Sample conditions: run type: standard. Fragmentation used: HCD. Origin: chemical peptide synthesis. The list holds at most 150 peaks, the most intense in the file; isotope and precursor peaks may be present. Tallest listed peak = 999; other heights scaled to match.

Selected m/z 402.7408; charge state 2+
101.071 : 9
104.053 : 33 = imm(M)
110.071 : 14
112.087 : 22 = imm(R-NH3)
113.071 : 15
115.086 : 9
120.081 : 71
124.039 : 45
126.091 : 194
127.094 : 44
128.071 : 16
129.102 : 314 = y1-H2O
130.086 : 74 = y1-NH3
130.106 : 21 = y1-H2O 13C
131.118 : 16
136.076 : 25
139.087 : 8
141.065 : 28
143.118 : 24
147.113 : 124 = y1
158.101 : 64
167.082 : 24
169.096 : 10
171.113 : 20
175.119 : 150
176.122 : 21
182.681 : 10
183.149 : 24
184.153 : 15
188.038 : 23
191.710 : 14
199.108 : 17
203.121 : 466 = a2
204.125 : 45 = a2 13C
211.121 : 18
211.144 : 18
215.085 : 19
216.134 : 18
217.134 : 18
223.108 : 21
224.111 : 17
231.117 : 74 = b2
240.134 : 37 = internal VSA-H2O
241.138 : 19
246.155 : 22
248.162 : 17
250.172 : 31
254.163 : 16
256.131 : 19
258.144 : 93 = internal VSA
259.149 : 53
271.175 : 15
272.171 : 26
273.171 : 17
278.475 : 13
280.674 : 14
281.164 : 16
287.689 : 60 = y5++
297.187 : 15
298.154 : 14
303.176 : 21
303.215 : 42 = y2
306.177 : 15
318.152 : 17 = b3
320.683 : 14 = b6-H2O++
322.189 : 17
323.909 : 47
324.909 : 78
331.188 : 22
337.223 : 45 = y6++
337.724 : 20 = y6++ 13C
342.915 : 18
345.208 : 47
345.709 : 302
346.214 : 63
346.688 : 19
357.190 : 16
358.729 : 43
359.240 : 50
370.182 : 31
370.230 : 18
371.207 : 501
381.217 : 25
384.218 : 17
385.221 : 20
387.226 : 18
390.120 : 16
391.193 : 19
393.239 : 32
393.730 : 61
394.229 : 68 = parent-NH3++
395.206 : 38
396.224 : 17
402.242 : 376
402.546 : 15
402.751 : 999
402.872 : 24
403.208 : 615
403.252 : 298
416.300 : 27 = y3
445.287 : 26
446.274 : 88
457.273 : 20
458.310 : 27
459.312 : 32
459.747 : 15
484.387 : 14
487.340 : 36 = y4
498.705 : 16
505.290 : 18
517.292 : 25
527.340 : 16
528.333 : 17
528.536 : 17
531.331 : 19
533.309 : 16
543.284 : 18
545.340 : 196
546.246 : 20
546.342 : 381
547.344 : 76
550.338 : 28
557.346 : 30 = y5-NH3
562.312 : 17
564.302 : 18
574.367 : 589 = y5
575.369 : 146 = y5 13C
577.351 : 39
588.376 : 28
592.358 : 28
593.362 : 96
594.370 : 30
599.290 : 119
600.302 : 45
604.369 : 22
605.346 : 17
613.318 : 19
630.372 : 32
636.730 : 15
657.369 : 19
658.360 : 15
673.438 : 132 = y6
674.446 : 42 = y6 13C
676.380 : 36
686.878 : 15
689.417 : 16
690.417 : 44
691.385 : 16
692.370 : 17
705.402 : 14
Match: MVSAIRK (0.99)
Formula: C34H65N11O9S
Monoisotopic mass: 803.4687 Da
Bonds covered: 6 of 6
Measured neutral mass: 803.467 Da
Order not shown by the fragments: none